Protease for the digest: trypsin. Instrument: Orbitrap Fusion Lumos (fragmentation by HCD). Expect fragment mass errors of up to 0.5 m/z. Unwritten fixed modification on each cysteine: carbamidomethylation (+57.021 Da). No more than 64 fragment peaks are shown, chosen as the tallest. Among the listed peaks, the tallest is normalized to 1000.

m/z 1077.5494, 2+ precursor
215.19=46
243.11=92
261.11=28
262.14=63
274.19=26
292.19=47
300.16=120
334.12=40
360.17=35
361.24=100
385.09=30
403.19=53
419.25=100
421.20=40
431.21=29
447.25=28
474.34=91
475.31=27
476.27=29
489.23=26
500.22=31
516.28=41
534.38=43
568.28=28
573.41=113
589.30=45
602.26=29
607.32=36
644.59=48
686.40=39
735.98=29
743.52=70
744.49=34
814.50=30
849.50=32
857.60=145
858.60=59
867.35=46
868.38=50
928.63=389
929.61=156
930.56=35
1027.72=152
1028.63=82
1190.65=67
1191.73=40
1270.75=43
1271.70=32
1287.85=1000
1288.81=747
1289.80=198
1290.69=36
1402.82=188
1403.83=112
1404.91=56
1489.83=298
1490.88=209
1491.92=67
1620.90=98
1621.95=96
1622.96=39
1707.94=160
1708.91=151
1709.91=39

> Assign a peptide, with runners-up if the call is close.
LEGFSMSDPYVANGIVIVSR
How sure: very high

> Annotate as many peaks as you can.
215.19 -> a2 | 243.11 -> b2 | 262.14 -> y2 | 300.16 -> b3 | 361.24 -> y3 | 419.25 -> a4 | 447.25 -> b4 | 474.34 -> y4 | 475.31 -> y4 13C | 516.28 -> b5-H2O | 534.38 -> b5 | 573.41 -> y5 | 644.59 -> y12(2+) | 686.40 -> y6 | 743.52 -> y7 | 744.49 -> y7 13C | 849.50 -> b8-H2O | 857.60 -> y8 | 858.60 -> y8 13C | 867.35 -> b8 | 928.63 -> y9 | 929.61 -> y9 13C | 1027.72 -> y10 | 1028.63 -> y10 13C | 1190.65 -> y11 | 1191.73 -> y11 13C | 1270.75 -> y12-NH3 | 1271.70 -> y12-NH3 13C | 1287.85 -> y12 | 1288.81 -> y12 13C | 1402.82 -> y13 | 1403.83 -> y13 13C | 1489.83 -> y14 | 1490.88 -> y14 13C | 1620.90 -> y15 | 1621.95 -> y15 13C | 1707.94 -> y16 | 1708.91 -> y16 13C

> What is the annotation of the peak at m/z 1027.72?
The signal at m/z 1027.72 corresponds to y10, namely the last 10 residues (VANGIVIVSR), charge 1+.

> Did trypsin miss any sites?
No.

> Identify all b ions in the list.
b2, b3, b4, b5 and b8.